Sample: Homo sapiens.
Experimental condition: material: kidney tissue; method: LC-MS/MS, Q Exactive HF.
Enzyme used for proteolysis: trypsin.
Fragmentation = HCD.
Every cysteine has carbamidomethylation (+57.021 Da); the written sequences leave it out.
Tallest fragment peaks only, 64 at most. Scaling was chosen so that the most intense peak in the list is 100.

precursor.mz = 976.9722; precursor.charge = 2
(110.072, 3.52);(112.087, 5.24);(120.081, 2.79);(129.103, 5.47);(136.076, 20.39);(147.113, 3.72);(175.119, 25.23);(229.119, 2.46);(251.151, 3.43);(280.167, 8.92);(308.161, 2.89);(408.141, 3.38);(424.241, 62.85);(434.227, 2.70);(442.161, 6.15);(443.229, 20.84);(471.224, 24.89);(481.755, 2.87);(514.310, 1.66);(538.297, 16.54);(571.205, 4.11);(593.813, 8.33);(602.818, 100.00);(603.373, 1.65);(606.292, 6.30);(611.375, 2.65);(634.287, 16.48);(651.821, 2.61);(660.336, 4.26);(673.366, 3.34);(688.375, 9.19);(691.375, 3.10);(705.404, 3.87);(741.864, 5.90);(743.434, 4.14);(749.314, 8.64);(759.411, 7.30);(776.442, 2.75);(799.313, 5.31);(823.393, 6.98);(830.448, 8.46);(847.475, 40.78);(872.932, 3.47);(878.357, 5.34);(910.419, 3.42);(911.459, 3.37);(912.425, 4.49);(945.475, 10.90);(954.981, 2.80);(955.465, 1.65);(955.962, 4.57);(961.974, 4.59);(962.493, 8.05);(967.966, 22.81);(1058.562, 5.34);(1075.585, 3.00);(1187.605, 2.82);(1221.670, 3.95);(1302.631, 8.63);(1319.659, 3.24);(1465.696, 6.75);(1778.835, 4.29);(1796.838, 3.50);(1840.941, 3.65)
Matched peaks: 175.119 -> y1, 705.404 -> y6, 776.442 -> y7, 847.475 -> y8, 424.241 -> y8^2, 481.755 -> y9^2, 1075.585 -> y10, 538.297 -> y10^2, 602.818 -> y11^2, 1319.659 -> y12, 660.336 -> y12^2, 741.864 -> y13^2, 823.393 -> y14^2, 872.932 -> y15^2, 308.161 -> b3, 471.224 -> b4, 634.287 -> b5, 749.314 -> b6, 878.357 -> b7, 1778.835 -> b16, 514.310 -> y4-NH3, 688.375 -> y6-NH3, 759.411 -> y7-NH3, 830.448 -> y8-NH3, 945.475 -> y9-NH3, 1058.562 -> y10-NH3, 1187.605 -> y11-NH3, 593.813 -> y11-H2O^2, 1302.631 -> y12-NH3, 651.821 -> y12-NH3^2, 1465.696 -> y13-NH3, 280.167 -> a3, 443.229 -> a4, 606.292 -> a5, 967.966 -> p-H2O^2, 229.119 -> LD internal, 408.141 -> YDE internal, 442.161 -> YYD internal, 571.205 -> YYDE internal, 112.087 -> imm. R-NH3, 136.076 -> imm. Y
Rank 1: (pyro)-QPVYYDELDAASSSLRR
How sure: almost certain, 99%
Formula: C85H129N23O30 | Calculated monoisotopic mass: 1951.9276 Da | Explained intensity: 86% | Backbone bonds with an ion: 11 of 16 | Source protein: Pleckstrin homology domain-containing family A member 6 (PLEKHA6, Q9Y2H5) | Neutral mass: 1951.930 Da